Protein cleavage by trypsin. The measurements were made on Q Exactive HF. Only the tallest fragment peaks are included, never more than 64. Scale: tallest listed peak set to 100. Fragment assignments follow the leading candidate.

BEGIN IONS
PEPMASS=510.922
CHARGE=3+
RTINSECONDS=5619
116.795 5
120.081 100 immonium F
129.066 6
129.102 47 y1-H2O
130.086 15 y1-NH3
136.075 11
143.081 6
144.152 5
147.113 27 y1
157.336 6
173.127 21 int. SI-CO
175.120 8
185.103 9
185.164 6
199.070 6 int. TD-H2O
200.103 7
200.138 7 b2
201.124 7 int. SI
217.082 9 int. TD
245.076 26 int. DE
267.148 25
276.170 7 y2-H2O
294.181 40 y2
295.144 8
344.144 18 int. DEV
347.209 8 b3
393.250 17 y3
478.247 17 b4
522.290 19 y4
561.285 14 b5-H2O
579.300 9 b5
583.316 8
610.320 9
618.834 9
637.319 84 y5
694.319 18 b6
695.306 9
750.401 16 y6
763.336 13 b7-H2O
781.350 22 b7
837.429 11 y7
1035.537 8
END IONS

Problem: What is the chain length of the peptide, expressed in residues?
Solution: It has 13 residues.

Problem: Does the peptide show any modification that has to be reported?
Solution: No, none.

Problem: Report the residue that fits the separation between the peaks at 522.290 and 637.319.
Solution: The step is 115.029; aspartate (D) has residue mass 115.027 and matches it.

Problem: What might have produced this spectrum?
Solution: KAFMTDSIDEVFK [99%]